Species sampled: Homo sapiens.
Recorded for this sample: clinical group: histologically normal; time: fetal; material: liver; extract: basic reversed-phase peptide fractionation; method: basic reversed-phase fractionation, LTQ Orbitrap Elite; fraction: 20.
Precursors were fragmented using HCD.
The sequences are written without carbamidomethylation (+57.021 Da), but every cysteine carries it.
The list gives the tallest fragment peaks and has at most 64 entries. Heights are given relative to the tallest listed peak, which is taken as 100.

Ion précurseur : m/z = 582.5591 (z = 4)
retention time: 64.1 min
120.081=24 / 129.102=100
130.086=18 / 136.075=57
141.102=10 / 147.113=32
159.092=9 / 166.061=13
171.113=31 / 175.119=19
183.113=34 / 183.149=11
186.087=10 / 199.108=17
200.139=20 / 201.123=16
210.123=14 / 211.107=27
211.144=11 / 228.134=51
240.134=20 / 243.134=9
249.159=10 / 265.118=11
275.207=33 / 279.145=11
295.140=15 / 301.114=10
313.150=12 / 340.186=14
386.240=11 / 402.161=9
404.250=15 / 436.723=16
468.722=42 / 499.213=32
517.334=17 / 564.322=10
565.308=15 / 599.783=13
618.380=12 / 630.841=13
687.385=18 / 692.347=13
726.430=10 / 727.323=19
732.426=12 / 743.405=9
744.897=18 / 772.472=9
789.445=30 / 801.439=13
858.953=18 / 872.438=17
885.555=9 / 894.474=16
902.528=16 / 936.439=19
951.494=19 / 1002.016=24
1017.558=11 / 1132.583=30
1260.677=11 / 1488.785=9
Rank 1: INPTNADIDLKDDLGNTLEKK - confident, 99%
Elemental formula: C99H167N27O37
Monoisotopic mass: 2326.2016 Da
Bond coverage: 19 of 20
Order not shown by the fragments: I1-N2
Fragment annotation: y1-H2O (129.102) | b2 (228.134) | y2 (275.207) | y1 (147.113) | int(PTNAD) (499.213) | int(LG) (171.113) | y7 (789.445) | y10 (1132.583) | b2-NH3 (211.107) | y18++ (1002.016) | a2 (200.139) | y17++ (951.494) | b9-H2O (936.439) | y13++ (744.897) | y15++ (858.953) | y1-NH3 (130.086) | y12++ (687.385) | int(PT) (199.108) | y4 (517.334) | y16++ (894.474) | y8 (902.528) | y3 (404.250) | int(NPT-H2O) (295.140) | b2-H2O (210.123) | y14++ (801.439) | y11++ (630.841) | y5 (618.380) | y6 (732.426) | int(NPT) (313.150) | y9 (1017.558) | y11 (1260.677) | y3-H2O (386.240) | int(NA) (186.087) | int(NAD) (301.114) | int(LE) (243.134) | int(TNAD) (402.161) | y13 (1488.785)